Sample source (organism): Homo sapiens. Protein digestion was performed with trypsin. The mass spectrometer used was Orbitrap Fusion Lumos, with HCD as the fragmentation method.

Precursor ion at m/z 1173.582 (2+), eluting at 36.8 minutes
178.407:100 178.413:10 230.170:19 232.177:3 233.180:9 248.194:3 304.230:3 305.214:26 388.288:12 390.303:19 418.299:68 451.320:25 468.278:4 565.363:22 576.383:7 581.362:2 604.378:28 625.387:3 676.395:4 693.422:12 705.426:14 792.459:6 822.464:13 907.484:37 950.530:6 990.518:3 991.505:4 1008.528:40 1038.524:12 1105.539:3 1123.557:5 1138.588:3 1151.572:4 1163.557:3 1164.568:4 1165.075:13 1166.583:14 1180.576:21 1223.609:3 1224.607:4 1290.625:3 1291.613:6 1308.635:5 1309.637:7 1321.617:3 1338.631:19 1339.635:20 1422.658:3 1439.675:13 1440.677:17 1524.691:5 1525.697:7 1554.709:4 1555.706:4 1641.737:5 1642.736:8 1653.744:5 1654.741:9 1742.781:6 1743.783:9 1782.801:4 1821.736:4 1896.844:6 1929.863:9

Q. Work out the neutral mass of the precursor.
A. The expression (m/z − 1.00728) × 2 evaluates to 2345.149 Da.

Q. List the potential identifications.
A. {"[TMTpro]-LWTSDMQGDGEEQNK[TMTpro]": 0.99}

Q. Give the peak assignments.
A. 451.320 [y1]; 565.363 [y2]; 693.422 [y3]; 822.464 [y4]; 1008.528 [y6]; 1123.557 [y7]; 1180.576 [y8]; 1308.635 [y9]; 1439.675 [y10]; 1554.709 [y11]; 1641.737 [y12]; 1742.781 [y13]; 418.299 [b1]; 604.378 [b2]; 705.426 [b3]; 792.459 [b4]; 907.484 [b5]; 1038.524 [b6]; 1166.583 [b7]; 1223.609 [b8]; 1338.631 [b9]; 1524.691 [b11]; 1653.744 [b12]; 676.395 [y3-NH3]; 990.518 [y6-H2O]; 991.505 [y6-NH3]; 1105.539 [y7-H2O]; 1163.557 [y8-NH3]; 1290.625 [y9-H2O]; 1291.613 [y9-NH3]; 1422.658 [y10-NH3]; 1321.617 [b9-NH3]; 390.303 [a1]; 576.383 [a2]; 1138.588 [a7]; 1164.568 [parent-H2O++]; 1165.075 [parent-NH3++]; 305.214 [whole tag]; 1224.607 [b8 iso1]; 1309.637 [y9 iso1]; 1339.635 [b9 iso1]; 1440.677 [y10 iso1]; 1525.697 [b11 iso1]; 1555.706 [y11 iso1]; 1642.736 [y12 iso1]; 1654.741 [b12 iso1]; 1743.783 [y13 iso1]